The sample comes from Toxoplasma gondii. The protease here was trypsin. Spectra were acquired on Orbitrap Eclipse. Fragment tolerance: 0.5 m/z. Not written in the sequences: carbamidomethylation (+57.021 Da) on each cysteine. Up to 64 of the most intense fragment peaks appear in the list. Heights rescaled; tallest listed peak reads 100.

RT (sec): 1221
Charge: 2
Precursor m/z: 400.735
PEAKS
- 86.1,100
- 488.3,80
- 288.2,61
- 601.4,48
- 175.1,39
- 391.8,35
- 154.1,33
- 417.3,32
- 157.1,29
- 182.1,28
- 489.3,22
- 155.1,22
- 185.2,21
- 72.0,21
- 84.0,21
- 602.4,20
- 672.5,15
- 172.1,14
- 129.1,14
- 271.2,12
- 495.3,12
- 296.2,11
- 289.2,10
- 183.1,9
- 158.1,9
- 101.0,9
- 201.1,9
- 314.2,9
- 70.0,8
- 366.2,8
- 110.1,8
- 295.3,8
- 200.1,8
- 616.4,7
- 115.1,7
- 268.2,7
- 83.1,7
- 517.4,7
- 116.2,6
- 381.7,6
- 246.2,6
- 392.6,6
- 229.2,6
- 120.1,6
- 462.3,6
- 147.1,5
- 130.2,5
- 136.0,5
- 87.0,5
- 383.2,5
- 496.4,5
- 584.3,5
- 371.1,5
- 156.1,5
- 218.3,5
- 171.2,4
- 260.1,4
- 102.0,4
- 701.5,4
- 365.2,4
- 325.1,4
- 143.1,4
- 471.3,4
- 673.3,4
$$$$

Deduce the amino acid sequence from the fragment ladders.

The 2+ precursor ion, m/z 400.735, has neutral mass 799.455 Da.

Start at 19.018 (water plus a proton) and follow the y series from the C-terminus:
y1 175.1: +156.1 = R
y2 288.2: +113.1 = L/I
y3 417.3: +129.1 = E
y4 488.3: +71.0 = A
y5 601.4: +113.1 = L/I
y6 672.5: +71.1 = A
Beyond the last y ion, up to the whole peptide (MH+): 128.0 = K/Q

For the matched peptide, QALAEIR, the calculated mass is 799.455 Da. Telling L from I or K from Q takes more than these masses.

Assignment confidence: firm
Fragment ions: 86.1 is Imm-L/I, 488.3 is y4, 288.2 is y2, 601.4 is y5, 175.1 is y1, 391.8 is p-H2O^2+, 417.3 is y3, 157.1 is y1-H2O, 182.1 is b2-H2O, 489.3 is y4 isotope, 602.4 is y5 isotope, 672.5 is y6, 172.1 is a2, 271.2 is y2-NH3, 495.3 is b5-H2O, 296.2 is b3-NH3, 101.0 is a1, 366.2 is b4-H2O, 295.3 is b3-H2O, 200.1 is b2, 496.4 is b5-H2O isotope, 471.3 is y4-NH3, 673.3 is y6 isotope